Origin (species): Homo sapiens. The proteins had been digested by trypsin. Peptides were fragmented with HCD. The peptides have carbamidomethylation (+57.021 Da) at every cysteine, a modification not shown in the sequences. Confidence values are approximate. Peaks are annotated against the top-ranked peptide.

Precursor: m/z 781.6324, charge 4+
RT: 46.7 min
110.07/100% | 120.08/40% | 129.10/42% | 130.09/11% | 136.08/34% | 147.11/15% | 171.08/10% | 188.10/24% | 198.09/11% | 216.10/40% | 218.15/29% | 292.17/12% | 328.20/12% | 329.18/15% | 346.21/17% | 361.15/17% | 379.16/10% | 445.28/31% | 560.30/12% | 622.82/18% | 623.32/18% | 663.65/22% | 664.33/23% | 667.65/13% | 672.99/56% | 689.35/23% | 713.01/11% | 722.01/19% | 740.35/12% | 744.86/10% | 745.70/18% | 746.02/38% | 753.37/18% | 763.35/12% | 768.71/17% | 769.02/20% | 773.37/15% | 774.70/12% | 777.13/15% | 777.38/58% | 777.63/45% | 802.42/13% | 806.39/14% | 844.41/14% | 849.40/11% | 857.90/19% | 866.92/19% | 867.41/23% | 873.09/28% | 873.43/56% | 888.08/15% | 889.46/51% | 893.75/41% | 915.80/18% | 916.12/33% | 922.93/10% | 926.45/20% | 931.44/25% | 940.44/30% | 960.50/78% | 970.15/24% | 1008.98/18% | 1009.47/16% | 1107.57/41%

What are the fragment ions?
mz,ion
110.07,H immonium
960.50,y9
777.38,prec-NH3^4+
672.99,b16^3+
873.43,y22^3+ isotope
889.46,y8
777.63,prec-NH3^4+ isotope
129.10,y1-H2O
893.75,b22^3+
1107.57,y10
216.10,b2
120.08,F immonium
136.08,Y immonium
445.28,y4
940.44,b15^2+
218.15,y2
873.09,y22^3+
931.44,b15-H2O^2+
188.10,a2
970.15,y24^3+
689.35,y6
867.41,b14^2+ isotope
722.01,b17^3+
866.92,b14^2+
857.90,b14-H2O^2+
623.32,y11^2+ isotope
1008.98,b16^2+
622.82,y11^2+
915.80,y23^3+
745.70,b18^3+
346.21,y3
361.15,b3-H2O
147.11,y1
777.13,prec-H2O^4+
329.18,y3-NH3
806.39,y20^3+
774.70,b19^3+
560.30,y5
292.17,int YK
328.20,y3-H2O
198.09,b2-H2O
130.09,y1-NH3
379.16,b3

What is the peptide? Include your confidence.
NTYKSIQMMRQYTSFHFASLEDVQAK
P(correct): 99%
Close rivals: none

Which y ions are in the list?
y1, y2, y3, y4, y5, y6, y8, y9, y10, y11, y20, y22, y23 and y24.

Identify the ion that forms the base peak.
m/z 110.07, ion H immonium, the immonium ion of histidine.